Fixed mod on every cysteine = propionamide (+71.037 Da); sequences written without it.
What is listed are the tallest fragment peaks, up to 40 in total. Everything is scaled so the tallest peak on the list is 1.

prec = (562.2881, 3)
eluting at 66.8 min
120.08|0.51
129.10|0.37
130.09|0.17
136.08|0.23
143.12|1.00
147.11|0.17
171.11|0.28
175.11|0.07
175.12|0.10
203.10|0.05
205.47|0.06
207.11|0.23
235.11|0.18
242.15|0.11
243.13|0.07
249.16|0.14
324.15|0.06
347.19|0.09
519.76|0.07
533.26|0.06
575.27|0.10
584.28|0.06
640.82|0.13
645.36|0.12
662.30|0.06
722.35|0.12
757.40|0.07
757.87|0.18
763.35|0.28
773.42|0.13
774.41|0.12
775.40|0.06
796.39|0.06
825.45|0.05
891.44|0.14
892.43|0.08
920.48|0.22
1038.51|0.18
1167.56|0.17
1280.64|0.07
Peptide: GIAYIEFKTEADAEK (confidence 0.99)
Precursor error: +4.1 ppm
Intensity explained: 78%
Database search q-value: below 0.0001
Protein match: Nucleolin (NCL, P19338)
Residues: 430-444
Neutral mass: 1683.842 Da
Interpreted peaks:
147.11	y1 +K
347.19	y3 +AE
533.26	y5 +AD
662.30	y6 +E
763.35	y7 +T
891.44	y8 +K
1038.51	y9 +F
519.76	y9++
1167.56	y10 +E
584.28	y10++
1280.64	y11 +I
640.82	y11++
722.35	y12++ +Y
757.87	y13++ +A
171.11	b2 +GI
242.15	b3 +A
129.10	y1-H2O
130.09	y1-NH3
575.27	y10-H2O++
143.12	a2
207.11	int(AY-CO)
235.11	int(AY)
243.13	int(IE)
120.08	immonium F
136.08	immonium Y

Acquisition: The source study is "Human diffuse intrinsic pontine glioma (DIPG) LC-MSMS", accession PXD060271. Organism of origin: Homo sapiens. Digest: trypsin. Run on Q Exactive HF, fragmented with HCD.